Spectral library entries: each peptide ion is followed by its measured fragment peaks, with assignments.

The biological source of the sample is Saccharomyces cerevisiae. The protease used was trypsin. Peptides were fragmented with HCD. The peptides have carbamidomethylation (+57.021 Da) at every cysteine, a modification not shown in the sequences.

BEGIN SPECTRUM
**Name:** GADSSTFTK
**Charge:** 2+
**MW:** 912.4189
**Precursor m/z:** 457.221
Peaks
> 84.0813 74 [immonium K-NH3]
> 86.0970 16
> 88.0399 19 [immonium D]
> 101.0717 58 [a2]
> 120.0817 5 [immonium F]
> 127.0876 7
> 129.0669 31 [b2]
> 129.1033 44 [y1-H2O]
> 130.0873 13 [y1-NH3]
> 141.1034 11
> 147.1141 24 [y1]
> 169.0988 13
> 183.1511 6
> 186.1256 100
> 204.1364 18
> 211.1463 7
> 214.1209 16
> 244.0952 6 [b3]
> 248.1630 14 [y2]
> 275.2107 17
> 314.1379 7
> 339.2430 11
> 355.1653 11
> 373.1396 5
> 392.7362 6
> 395.2331 9 [y3]
> 405.7439 8
> 448.2719 5
> 468.2500 12
> 485.3496 49
> 496.2819 7 [y4]
> 583.3146 9 [y5]
> 596.3463 5
> 600.3779 7
> 670.3472 14 [y6]
> 701.4261 45
> 767.3643 5 [y7-H2O]
> 784.4637 14
> 785.3746 20 [y7]
> 810.4793 9
END SPECTRUM
Posterior probability: 0.99